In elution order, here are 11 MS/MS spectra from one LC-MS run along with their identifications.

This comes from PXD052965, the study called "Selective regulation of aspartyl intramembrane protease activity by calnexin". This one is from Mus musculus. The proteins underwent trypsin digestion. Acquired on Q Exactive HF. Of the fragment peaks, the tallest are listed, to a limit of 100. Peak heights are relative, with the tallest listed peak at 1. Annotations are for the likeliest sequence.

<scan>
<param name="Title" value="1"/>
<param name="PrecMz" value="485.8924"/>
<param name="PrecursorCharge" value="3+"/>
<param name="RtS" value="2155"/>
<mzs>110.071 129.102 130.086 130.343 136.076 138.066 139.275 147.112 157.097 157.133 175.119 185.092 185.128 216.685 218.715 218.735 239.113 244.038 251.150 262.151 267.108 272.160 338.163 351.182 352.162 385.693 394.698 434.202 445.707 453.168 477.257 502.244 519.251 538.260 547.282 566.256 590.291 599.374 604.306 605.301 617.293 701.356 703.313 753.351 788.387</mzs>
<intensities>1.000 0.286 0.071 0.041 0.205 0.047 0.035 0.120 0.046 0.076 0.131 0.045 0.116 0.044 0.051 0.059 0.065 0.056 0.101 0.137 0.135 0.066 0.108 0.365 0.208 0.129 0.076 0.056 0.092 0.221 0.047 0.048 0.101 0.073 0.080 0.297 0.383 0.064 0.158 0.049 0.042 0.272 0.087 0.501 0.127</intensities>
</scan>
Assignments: {"175.119": "y1", "262.151": "y2", "519.251": "y4", "590.291": "y5", "753.351": "y6", "445.707": "y7²⁺", "502.244": "y8²⁺", "267.108": "b2", "453.168": "b4", "566.256": "b5", "703.313": "b6", "352.162": "b6²⁺", "239.113": "a2", "538.260": "a5", "251.150": "int(LH)", "110.071": "immonium H", "136.076": "immonium Y"}
Ranked matches:
1. HEADLHYAQESR - very strong
PTMs: none | Formula: C61H90N20O22 | Mass error: +1.0 ppm | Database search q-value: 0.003

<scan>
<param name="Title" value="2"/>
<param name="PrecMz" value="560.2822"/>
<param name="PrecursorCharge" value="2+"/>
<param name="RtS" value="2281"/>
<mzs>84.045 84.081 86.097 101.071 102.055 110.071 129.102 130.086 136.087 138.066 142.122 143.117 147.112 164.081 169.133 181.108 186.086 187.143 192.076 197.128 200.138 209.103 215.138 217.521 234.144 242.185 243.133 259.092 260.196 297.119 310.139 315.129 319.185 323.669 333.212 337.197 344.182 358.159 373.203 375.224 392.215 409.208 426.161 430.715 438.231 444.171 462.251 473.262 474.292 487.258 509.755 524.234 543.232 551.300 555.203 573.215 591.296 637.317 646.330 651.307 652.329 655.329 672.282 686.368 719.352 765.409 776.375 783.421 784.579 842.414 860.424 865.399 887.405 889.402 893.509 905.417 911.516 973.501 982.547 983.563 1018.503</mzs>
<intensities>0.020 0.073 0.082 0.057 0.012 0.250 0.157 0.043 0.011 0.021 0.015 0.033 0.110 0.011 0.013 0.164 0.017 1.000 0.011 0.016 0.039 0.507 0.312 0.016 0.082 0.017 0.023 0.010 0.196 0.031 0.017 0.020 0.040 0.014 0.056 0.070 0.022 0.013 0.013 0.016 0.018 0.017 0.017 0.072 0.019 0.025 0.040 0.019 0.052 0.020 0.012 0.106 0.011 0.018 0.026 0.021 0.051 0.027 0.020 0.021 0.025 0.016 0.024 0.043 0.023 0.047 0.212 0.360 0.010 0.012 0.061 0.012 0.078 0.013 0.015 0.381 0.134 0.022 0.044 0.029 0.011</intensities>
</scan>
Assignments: {"147.112": "y1", "234.144": "y2", "333.212": "y3", "462.251": "y4", "591.296": "y5", "719.352": "y6", "776.375": "y7", "905.417": "y8", "1018.503": "y9", "509.755": "y9²⁺", "215.138": "b2", "344.182": "b3", "129.102": "y1-H2O", "130.086": "y1-NH3", "887.405": "y8-H2O", "197.128": "b2-H2O", "187.143": "a2", "186.086": "int(GQ)", "243.133": "int(LE)", "259.092": "int(EE)", "297.119": "int(EGQ-H2O)", "315.129": "int(EGQ)", "358.159": "int(EEV)", "444.171": "int(EGQE)", "84.045": "immonium E-H2O", "84.081": "immonium K-NH3", "86.097": "immonium L/I", "101.071": "immonium Q", "102.055": "immonium E"}
Ranked matches:
1. TLEGQEEVSK - very strong
PTMs: none | Formula: C46H78N12O20 | Mass error: +3.8 ppm | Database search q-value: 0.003

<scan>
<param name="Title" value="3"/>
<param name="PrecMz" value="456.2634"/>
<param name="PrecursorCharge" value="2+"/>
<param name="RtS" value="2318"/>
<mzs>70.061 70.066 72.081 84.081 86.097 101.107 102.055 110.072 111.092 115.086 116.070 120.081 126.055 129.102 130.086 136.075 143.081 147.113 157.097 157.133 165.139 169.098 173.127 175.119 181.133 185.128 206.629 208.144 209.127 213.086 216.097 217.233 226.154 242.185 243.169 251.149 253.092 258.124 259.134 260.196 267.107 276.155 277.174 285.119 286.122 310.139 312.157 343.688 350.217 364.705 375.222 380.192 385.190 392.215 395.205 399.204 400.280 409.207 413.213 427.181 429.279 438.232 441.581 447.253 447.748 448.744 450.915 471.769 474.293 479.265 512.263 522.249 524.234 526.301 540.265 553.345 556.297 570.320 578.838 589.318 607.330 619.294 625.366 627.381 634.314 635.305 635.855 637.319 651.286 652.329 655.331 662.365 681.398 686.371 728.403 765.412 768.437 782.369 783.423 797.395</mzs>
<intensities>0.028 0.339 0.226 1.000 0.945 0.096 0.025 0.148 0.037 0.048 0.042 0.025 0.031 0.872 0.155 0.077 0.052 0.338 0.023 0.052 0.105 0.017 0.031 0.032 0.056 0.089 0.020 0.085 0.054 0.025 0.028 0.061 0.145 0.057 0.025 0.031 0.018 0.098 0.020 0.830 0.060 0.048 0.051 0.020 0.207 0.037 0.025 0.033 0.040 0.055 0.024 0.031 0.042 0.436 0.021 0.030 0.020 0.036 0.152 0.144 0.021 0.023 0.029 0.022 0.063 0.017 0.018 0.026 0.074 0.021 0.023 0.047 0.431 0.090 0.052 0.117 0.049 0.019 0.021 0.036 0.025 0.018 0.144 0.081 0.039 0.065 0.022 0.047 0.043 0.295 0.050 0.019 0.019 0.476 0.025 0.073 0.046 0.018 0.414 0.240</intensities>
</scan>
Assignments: {"147.113": "y1", "260.196": "y2", "375.222": "y3", "474.293": "y4", "589.318": "y5", "686.371": "y6", "343.688": "y6²⁺", "783.423": "y7", "392.215": "y7²⁺", "226.154": "b2", "438.232": "b4", "652.329": "b6", "765.412": "b7", "129.102": "y1-H2O", "130.086": "y1-NH3", "242.185": "y2-H2O", "243.169": "y2-NH3", "208.144": "b2-H2O", "209.127": "b2-NH3", "634.314": "b6-H2O", "635.305": "b6-NH3", "101.107": "a1", "447.253": "precursor-H2O²⁺", "447.748": "precursor-NH3²⁺", "213.086": "int(PD)", "310.139": "int(PPD)", "312.157": "int(PDV)", "409.207": "int(PPDV)", "427.181": "int(PDVD)", "524.234": "int(PPDVD)", "540.265": "int(PDVDL)", "637.319": "int(PPDVDL)", "70.066": "immonium P", "72.081": "immonium V", "84.081": "immonium K-NH3", "86.097": "immonium L/I"}
Ranked matches:
1. KPPDVDLK - very strong
PTMs: none | Formula: C41H70N10O13 | Mass error: -0.1 ppm | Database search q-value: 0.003

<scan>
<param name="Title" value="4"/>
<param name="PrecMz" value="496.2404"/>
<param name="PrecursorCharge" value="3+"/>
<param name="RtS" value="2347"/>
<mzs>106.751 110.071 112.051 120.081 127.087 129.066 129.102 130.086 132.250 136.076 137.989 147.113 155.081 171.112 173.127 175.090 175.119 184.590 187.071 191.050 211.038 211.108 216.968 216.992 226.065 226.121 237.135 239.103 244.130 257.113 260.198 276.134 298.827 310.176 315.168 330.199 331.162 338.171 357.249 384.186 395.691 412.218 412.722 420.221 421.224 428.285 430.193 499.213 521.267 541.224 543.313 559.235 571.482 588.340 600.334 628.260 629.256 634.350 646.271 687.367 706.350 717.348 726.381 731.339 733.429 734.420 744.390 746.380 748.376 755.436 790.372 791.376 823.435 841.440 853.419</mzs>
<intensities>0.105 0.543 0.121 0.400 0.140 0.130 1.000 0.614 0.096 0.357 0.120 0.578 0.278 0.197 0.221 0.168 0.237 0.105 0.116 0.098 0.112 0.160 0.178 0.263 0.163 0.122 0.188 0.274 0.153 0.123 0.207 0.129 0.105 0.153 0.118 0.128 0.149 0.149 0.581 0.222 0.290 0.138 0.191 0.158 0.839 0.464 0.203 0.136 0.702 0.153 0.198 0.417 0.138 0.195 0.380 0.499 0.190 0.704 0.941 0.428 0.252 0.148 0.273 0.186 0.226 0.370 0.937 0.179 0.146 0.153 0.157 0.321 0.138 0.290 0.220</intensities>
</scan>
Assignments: {"147.113": "y1", "260.198": "y2", "357.249": "y3", "428.285": "y4", "543.313": "y5", "600.334": "y6", "687.367": "y7", "744.390": "y8", "841.440": "y9", "421.224": "y9²⁺", "244.130": "b2", "315.168": "b3", "430.193": "b4", "559.235": "b5", "646.271": "b6", "129.102": "y1-H2O", "130.086": "y1-NH3", "726.381": "y8-H2O", "823.435": "y9-H2O", "412.218": "y9-H2O²⁺", "226.121": "b2-H2O", "541.224": "b5-H2O", "628.260": "b6-H2O", "127.087": "int(PG-CO)", "155.081": "int(PG)", "187.071": "int(DA)", "629.256": "b6-H2O 13C"}
Ranked matches:
1. KDADESPGSGDAPLK - very strong
PTMs: none | Formula: C61H99N17O26 | Mass error: +3.1 ppm | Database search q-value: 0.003

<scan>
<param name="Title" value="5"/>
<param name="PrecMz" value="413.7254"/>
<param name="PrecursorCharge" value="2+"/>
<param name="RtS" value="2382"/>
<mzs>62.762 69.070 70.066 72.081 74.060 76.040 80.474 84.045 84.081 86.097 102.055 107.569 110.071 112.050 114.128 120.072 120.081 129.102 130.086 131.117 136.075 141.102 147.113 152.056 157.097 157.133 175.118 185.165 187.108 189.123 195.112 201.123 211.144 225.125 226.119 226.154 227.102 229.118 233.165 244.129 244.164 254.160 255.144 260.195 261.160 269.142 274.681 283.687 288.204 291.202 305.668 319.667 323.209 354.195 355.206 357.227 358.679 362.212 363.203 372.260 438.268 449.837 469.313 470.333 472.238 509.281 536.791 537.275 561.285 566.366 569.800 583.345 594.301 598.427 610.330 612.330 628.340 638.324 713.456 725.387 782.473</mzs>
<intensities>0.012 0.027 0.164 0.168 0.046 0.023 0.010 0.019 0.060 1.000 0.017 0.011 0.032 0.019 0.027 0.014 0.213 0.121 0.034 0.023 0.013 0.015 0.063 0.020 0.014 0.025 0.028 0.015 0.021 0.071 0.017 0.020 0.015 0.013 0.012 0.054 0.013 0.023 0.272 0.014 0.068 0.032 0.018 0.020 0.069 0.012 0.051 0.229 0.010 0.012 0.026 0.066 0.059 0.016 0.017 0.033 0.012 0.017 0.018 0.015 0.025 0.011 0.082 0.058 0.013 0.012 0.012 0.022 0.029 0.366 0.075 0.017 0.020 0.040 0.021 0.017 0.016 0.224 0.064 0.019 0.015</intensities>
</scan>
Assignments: {"76.040": "y1", "189.123": "y2", "472.238": "y5", "628.340": "y6", "725.387": "y7", "363.203": "y7²⁺", "355.206": "b3", "509.281": "b5", "255.144": "b5²⁺", "638.324": "b6", "319.667": "b6²⁺", "610.330": "y6-H2O", "305.668": "y6-H2O²⁺", "354.195": "y7-H2O²⁺", "74.060": "a1", "537.275": "int(PRPGE)", "70.066": "immonium P", "84.045": "immonium E-H2O", "86.097": "immonium L/I", "102.055": "immonium E"}
Ranked matches:
1. TPRPGELG - strong
PTMs: none | Formula: C35H59N11O12 | Mass error: +2.2 ppm | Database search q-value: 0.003

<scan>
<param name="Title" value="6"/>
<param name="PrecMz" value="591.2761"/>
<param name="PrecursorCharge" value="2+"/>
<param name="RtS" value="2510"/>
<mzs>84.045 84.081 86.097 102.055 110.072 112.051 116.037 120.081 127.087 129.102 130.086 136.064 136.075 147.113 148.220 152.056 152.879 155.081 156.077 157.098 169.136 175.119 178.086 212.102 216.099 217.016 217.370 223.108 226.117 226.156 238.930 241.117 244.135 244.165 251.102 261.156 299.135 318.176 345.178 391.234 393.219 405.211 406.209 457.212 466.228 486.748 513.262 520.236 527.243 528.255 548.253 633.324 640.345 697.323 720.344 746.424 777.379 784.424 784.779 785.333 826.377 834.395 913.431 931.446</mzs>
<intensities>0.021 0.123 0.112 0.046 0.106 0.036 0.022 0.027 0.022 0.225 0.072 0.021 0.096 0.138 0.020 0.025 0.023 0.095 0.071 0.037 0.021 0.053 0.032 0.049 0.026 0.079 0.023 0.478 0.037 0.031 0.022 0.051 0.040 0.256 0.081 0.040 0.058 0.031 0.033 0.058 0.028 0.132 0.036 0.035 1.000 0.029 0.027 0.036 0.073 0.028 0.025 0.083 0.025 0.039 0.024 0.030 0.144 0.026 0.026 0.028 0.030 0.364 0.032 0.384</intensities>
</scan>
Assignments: {"147.113": "y1", "261.156": "y2", "318.176": "y3", "405.211": "y4", "520.236": "y5", "633.324": "y6", "720.344": "y7", "777.379": "y8", "834.395": "y9", "931.446": "y10", "466.228": "y10²⁺", "251.102": "b2", "129.102": "y1-H2O", "130.086": "y1-NH3", "913.431": "y10-H2O", "223.108": "a2", "127.087": "int(PG-CO)", "155.081": "int(PG)", "212.102": "int(PGG)", "299.135": "int(PGGS)", "527.243": "int(PGGSID)", "84.081": "immonium K-NH3", "86.097": "immonium L/I", "136.075": "immonium Y", "406.209": "y4 13C", "528.255": "int(PGGSID) 13C"}
Ranked matches:
1. SYPGGSIDSGNK - very strong
PTMs: none | Formula: C49H76N14O20 | Mass error: +1.4 ppm | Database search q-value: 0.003

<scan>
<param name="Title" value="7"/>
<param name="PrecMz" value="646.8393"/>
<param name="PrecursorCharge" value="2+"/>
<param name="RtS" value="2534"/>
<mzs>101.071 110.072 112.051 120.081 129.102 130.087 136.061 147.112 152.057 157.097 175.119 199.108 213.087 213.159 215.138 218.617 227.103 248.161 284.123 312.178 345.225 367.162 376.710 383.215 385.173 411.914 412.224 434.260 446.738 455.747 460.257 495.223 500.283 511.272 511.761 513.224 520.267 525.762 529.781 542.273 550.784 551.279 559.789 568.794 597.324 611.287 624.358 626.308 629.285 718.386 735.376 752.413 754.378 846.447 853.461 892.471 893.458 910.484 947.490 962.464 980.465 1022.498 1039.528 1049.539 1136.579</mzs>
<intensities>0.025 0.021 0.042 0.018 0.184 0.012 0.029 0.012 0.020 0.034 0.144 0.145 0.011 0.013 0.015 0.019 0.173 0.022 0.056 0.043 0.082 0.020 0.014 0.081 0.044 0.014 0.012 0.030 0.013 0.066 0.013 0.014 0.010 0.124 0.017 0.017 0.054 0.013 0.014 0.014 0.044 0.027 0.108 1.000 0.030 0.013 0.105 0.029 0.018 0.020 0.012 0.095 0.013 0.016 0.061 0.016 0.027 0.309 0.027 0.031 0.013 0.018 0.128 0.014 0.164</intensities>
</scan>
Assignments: {"175.119": "y1", "312.178": "y2", "383.215": "y3", "511.272": "y4", "624.358": "y5", "752.413": "y6", "376.710": "y6²⁺", "853.461": "y7", "455.747": "y8²⁺", "1039.528": "y9", "520.267": "y9²⁺", "1136.579": "y10", "568.794": "y10²⁺", "157.097": "b2", "559.789": "b11²⁺", "446.738": "y8-H2O²⁺", "1022.498": "y9-NH3", "511.761": "y9-NH3²⁺", "550.784": "b11-H2O²⁺", "129.102": "a2", "199.108": "int(PE-CO)", "227.103": "int(PE)", "284.123": "int(PEG)", "385.173": "int(PEGT)", "513.224": "int(PEGTQ)", "626.308": "int(PEGTQL)", "101.071": "immonium Q", "110.072": "immonium H", "551.279": "b11-H2O²⁺ 13C"}
Ranked matches:
1. GVPEGTQLQAHR - very strong
PTMs: none | Formula: C54H89N19O18 | Mass error: +0.6 ppm | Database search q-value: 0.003

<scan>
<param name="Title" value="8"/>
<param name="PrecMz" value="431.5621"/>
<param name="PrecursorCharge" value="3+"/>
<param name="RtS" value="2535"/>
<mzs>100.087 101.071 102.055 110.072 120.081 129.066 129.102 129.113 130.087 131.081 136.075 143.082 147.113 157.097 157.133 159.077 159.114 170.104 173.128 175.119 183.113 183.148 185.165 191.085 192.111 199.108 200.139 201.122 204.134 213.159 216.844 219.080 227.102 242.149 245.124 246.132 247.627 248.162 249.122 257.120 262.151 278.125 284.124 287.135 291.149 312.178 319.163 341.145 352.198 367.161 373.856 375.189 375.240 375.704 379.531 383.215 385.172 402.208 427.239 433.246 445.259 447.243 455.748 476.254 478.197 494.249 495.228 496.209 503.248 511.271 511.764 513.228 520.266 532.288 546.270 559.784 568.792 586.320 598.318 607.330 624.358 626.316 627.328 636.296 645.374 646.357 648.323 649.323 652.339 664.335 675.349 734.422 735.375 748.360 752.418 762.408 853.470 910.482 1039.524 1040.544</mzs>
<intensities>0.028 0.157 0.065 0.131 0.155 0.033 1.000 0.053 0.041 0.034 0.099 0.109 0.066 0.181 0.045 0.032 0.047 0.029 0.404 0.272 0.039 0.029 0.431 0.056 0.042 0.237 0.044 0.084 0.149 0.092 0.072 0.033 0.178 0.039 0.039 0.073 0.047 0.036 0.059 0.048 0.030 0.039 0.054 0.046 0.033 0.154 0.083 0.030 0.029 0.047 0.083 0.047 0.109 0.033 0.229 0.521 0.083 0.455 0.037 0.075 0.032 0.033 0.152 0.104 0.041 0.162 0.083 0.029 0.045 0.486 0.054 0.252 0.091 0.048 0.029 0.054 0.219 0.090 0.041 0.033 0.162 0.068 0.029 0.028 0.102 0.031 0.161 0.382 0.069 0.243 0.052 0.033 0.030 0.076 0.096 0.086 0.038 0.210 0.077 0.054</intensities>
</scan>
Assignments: {"175.119": "y1", "312.178": "y2", "383.215": "y3", "192.111": "y3²⁺", "511.271": "y4", "624.358": "y5", "752.418": "y6", "853.470": "y7", "427.239": "y7²⁺", "455.748": "y8²⁺", "1039.524": "y9", "520.266": "y9²⁺", "568.792": "y10²⁺", "379.531": "y10³⁺", "157.097": "b2", "559.784": "b11²⁺", "494.249": "y4-NH3", "247.627": "y4-NH3²⁺", "607.330": "y5-NH3", "511.764": "y9-NH3²⁺", "129.102": "a2", "284.124": "int(PEG)", "287.135": "int(GTQ)", "385.172": "int(PEGT)", "513.228": "int(PEGTQ)", "626.316": "int(PEGTQL)", "101.071": "immonium Q", "102.055": "immonium E", "110.072": "immonium H", "129.113": "immonium R", "627.328": "int(PEGTQL) 13C", "1040.544": "y9 13C"}
Ranked matches:
1. GVPEGTQLQAHR - very strong
PTMs: none | Formula: C54H89N19O18 | Mass error: +0.9 ppm | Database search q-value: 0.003

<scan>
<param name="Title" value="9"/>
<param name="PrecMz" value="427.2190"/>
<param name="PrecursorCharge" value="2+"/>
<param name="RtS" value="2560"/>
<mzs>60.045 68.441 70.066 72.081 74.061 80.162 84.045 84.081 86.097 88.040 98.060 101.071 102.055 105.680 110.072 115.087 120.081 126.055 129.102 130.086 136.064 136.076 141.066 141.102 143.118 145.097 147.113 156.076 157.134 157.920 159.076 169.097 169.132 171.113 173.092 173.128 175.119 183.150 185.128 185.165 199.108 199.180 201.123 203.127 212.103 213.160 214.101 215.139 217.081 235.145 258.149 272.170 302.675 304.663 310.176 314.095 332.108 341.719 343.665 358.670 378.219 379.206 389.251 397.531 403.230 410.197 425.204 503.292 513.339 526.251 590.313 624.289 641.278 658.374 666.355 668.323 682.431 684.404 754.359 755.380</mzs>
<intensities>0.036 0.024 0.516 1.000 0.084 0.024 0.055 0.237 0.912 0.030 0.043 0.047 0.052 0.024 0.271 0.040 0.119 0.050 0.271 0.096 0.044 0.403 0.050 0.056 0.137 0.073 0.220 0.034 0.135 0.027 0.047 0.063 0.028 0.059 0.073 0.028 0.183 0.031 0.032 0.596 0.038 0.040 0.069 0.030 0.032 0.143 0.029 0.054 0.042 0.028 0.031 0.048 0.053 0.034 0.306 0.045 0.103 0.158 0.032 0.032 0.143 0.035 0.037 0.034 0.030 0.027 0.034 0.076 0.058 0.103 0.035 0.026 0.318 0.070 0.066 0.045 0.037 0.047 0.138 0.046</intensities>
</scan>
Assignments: {"147.113": "y1", "310.176": "y2", "425.204": "y3", "526.251": "y4", "641.278": "y5", "754.359": "y6", "213.160": "b2", "129.102": "y1-H2O", "130.086": "y1-NH3", "185.165": "a2", "217.081": "int(DT)", "314.095": "int(DTD-H2O)", "332.108": "int(DTD)", "72.081": "immonium V", "74.061": "immonium T", "84.081": "immonium K-NH3", "86.097": "immonium L/I", "88.040": "immonium D", "136.076": "immonium Y"}
Ranked matches:
1. VLDTDYK - very strong
PTMs: none | Formula: C38H60N8O14 | Mass error: +0.6 ppm | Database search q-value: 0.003

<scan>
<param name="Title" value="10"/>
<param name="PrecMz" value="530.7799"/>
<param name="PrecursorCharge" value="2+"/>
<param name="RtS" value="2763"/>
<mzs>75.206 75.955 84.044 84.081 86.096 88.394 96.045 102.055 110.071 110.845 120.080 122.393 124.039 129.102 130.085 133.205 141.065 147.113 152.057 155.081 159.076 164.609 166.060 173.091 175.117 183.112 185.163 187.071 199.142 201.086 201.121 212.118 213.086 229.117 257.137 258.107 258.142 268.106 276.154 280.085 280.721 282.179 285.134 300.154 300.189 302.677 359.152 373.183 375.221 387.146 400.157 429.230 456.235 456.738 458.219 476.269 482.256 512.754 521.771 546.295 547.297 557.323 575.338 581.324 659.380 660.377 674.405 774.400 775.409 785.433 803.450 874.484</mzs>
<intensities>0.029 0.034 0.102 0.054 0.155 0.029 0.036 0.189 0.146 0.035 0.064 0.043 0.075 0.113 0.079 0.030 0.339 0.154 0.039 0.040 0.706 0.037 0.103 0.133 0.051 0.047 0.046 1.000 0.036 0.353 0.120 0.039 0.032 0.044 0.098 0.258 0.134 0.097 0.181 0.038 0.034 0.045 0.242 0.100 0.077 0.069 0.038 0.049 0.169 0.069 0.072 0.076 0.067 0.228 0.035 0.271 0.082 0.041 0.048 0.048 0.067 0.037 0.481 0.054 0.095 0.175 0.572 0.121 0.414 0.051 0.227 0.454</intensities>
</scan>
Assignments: {"147.113": "y1", "276.154": "y2", "375.221": "y3", "476.269": "y4", "575.338": "y5", "674.405": "y6", "803.450": "y7", "874.484": "y8", "187.071": "b2", "258.107": "b3", "387.146": "b4", "129.102": "y1-H2O", "130.085": "y1-NH3", "258.142": "y2-H2O", "557.323": "y5-H2O", "429.230": "y8-NH3²⁺", "159.076": "a2", "359.152": "a4", "521.771": "precursor-H2O²⁺", "173.091": "int(EA-CO)", "183.112": "int(VT-H2O)", "199.142": "int(VV)", "201.086": "int(EA)", "201.121": "int(VT)", "229.117": "int(EV)", "282.179": "int(VVT-H2O)", "300.154": "int(AEV)", "300.189": "int(VVT)", "84.044": "immonium E-H2O", "84.081": "immonium K-NH3", "102.055": "immonium E"}
Ranked matches:
1. GEAEVVTVEK - very strong
PTMs: none | Formula: C45H77N11O18 | Mass error: +0.4 ppm | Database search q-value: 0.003

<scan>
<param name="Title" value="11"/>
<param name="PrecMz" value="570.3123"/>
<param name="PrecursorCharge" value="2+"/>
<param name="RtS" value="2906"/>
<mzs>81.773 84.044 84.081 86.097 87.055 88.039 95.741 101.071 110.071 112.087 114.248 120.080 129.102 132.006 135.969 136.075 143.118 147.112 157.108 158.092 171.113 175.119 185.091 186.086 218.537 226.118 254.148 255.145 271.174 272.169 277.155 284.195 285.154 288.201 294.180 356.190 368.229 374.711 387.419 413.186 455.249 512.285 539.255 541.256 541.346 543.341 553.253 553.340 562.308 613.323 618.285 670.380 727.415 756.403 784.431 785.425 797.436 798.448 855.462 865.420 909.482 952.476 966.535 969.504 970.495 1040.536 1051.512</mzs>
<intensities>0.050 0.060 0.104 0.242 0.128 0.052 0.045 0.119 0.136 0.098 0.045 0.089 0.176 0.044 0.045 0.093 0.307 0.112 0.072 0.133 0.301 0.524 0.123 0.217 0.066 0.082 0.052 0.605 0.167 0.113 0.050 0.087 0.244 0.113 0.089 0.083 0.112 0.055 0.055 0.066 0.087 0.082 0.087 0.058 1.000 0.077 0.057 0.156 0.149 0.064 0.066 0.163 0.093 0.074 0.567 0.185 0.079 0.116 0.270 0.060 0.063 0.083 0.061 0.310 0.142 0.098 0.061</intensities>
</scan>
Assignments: {"175.119": "y1", "288.201": "y2", "541.346": "y5", "271.174": "y5²⁺", "670.380": "y6", "784.431": "y7", "855.462": "y8", "969.504": "y9", "1040.536": "y10", "171.113": "b2", "285.154": "b3", "356.190": "b4", "157.108": "y1-H2O", "158.092": "y1-NH3", "952.476": "y9-NH3", "143.118": "a2", "186.086": "int(AN)", "254.148": "int(PGV)", "84.044": "immonium E-H2O", "86.097": "immonium L/I", "87.055": "immonium N", "112.087": "immonium R-NH3", "785.425": "y7 13C", "970.495": "y9 13C"}
Ranked matches:
1. VANANEPGVLR - very strong
PTMs: none | Formula: C48H82N16O16 | Mass error: +0.5 ppm | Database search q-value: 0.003